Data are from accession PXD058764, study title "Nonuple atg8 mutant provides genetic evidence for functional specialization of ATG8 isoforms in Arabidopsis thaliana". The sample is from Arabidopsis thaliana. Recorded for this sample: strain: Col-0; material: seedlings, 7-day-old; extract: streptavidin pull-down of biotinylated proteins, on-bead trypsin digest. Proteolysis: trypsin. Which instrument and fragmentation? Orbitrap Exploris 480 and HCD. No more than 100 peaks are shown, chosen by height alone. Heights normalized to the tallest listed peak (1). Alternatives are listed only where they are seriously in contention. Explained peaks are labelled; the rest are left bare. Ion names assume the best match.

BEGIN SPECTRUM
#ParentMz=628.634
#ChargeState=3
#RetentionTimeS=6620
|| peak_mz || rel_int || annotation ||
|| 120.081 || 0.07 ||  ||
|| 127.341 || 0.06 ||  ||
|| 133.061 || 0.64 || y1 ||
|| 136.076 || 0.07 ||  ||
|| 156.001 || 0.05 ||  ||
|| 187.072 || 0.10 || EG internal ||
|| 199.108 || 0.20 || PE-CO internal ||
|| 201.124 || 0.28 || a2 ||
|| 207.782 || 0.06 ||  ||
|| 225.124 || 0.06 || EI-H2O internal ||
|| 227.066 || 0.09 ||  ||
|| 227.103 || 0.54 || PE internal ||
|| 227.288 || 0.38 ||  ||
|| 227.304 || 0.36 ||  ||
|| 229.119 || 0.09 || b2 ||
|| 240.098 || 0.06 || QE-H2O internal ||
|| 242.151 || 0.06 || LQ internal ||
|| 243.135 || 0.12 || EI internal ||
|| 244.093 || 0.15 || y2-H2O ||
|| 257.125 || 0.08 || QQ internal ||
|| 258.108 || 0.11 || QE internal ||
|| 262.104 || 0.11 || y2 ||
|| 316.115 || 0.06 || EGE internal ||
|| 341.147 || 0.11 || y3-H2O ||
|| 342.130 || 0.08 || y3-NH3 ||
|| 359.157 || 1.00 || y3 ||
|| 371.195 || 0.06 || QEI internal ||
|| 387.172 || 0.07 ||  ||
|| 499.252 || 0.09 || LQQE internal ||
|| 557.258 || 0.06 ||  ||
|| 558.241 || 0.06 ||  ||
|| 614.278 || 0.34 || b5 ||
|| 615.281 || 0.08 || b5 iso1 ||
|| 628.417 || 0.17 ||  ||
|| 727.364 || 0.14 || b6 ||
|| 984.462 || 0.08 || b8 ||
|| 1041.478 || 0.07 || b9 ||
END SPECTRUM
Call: DLQQEIQEGEIEIPEN [99%]
Mods: none
Chemical formula: C79H126N20O33
Calculated monoisotopic mass: 1882.8796 Da
Intensity explained: 76%
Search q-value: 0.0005
Protein: Large ribosomal subunit protein uL11y (RPL12B, Q9LFH5)
Residues: 151-166